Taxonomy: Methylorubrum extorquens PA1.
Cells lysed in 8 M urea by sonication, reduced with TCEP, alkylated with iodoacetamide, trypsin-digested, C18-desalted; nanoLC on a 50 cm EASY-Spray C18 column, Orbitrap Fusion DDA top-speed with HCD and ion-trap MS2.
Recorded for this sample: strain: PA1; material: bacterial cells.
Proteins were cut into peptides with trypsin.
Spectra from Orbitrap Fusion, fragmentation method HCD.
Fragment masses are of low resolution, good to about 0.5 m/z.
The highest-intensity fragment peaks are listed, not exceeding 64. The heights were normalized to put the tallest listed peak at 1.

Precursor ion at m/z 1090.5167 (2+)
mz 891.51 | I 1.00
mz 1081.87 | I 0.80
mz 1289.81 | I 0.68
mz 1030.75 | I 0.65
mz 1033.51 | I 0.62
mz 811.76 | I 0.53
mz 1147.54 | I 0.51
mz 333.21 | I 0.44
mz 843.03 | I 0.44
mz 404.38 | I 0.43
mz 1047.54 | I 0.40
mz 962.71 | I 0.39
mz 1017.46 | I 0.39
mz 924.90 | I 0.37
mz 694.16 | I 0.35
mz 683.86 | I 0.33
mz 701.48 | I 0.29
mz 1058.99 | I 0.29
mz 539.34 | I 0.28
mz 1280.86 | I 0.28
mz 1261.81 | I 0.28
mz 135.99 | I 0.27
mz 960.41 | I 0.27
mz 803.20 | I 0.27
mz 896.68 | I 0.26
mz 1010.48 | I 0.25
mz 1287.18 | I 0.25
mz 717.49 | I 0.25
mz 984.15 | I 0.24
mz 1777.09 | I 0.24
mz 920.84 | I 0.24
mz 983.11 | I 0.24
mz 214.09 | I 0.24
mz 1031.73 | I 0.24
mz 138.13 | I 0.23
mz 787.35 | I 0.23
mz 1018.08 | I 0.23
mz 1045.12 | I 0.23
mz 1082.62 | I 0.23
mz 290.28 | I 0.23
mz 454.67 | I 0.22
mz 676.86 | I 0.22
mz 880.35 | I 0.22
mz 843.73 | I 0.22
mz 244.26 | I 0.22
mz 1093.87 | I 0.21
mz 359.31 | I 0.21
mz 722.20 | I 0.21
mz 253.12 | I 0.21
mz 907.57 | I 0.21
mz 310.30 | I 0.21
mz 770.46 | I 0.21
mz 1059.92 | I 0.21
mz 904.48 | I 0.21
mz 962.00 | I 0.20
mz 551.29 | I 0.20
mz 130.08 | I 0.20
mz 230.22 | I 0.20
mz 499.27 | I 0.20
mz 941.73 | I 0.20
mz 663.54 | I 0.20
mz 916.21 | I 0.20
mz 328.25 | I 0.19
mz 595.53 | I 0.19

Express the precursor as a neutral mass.
2179.019 Da, from (m/z − 1.00728) × 2.

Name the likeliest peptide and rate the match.
GRFPENPSFDAAPNFEAWK
ID confidence: almost certain, 99%
Next best: none

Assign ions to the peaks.
130.08,y1-NH3+
214.09,b2+
333.21,y2+ or a3+
404.38,y3+
663.54,y5-NH3+
694.16,b13++
701.48,b6+
770.46,a7+
891.51,y7+
924.90,b17++
962.71,y8+
984.15,y17++
1017.46,b18++
1033.51,y9+
1081.87,parent-H2O++
1147.54,b10+
1289.81,b12+
1777.09,b16+

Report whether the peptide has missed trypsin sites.
n = 1; after R2.